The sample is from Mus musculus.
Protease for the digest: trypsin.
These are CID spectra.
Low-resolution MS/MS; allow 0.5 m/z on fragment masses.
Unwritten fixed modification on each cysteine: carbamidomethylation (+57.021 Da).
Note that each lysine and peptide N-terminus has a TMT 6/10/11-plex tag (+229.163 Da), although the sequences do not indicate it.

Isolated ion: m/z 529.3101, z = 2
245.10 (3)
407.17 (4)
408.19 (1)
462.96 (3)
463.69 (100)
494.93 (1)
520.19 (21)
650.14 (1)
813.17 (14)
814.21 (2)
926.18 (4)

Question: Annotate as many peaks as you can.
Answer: y2+ at 245.10 | prec-H2O++ at 520.19 | b4+ at 650.14 | b5+ at 813.17 | b5+ isotope at 814.21 | b6+ at 926.18

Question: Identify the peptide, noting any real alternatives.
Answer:
1. YVASYLL	0.99

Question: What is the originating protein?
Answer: Large ribosomal subunit protein P2 (Rplp2, P99027), residues 3 to 9; it is shared, with other genes numbering 1.

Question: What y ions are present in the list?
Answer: y2.

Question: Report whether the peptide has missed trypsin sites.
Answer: The peptide contains none.